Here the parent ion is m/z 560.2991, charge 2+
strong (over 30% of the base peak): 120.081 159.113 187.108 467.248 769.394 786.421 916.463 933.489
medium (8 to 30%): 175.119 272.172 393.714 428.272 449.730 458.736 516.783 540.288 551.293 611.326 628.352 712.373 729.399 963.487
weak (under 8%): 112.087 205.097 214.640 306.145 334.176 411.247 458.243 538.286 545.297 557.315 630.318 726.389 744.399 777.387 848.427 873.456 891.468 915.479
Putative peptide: SVFGTAERPR (secure)
Modifications: none | Formula: C48H78N16O15 | Calculated mass: 1118.5833 Da | Precursor mass error: +0.3 ppm | Intensity explained: 89% | Cleavages seen: 9 of 9 | Neutral mass: 1118.584 Da
Matched peaks: 159.113 [a2] | 467.248 [y8++] | 120.081 [immonium F] | 187.108 [b2] | 916.463 [y8-NH3] | 769.394 [y7-NH3] | 933.489 [y8] | 786.421 [y7] | 272.172 [y2] | 551.293 [precursor-H2O++] | 428.272 [y3] | 611.326 [y5-NH3] | 175.119 [y1] | 516.783 [y9++] | 712.373 [y6-NH3] | 393.714 [y7++] | 729.399 [y6] | 628.352 [y5] | 540.288 [y4-NH3] | 458.736 [y8-NH3++] | 848.427 [b8] | 205.097 [internal FG] | 112.087 [immonium R-NH3] | 458.243 [y8-H2O++] | 411.247 [y3-NH3] | 557.315 [y4] | 915.479 [y8-H2O] | 334.176 [b3] | 306.145 [internal FGT]

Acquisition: Enzyme used for proteolysis: trypsin. Instrument: Orbitrap Exploris 480; fragmentation: HCD.